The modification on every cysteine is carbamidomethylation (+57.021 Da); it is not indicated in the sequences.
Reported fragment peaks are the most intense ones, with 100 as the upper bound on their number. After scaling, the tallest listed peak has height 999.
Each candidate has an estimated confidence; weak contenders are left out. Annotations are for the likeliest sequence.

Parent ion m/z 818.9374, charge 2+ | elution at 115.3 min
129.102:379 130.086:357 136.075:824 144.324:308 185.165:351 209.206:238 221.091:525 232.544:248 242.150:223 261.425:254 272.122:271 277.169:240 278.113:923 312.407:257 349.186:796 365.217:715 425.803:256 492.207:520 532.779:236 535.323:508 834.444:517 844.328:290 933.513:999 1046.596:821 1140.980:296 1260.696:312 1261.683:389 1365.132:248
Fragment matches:
365.217,y3
535.323,y5
834.444,y8
933.513,y9
1046.596,y10
1260.696,y12
221.091,b2
278.113,b3
492.207,b5
129.102,y1-H2O
130.086,y1-NH3
242.150,internal AGI
272.122,internal GVD
136.075,Imm-Y
Best hit: YGGVDVLVNNAGIAFK, almost certain, 99%
Modifications: none | Molecular formula: C75H117N19O22 | Error: -1.1 ppm | Intensity explained: 64% | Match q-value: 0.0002

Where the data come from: This sample is of Sparus aurata origin. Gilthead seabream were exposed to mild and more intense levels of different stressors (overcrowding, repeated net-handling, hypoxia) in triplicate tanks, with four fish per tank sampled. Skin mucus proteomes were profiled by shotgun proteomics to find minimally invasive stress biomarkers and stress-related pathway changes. The sample: material: skin mucus; treatment: hypoxia. Digestion of the proteins employed trypsin. Run on Q Exactive.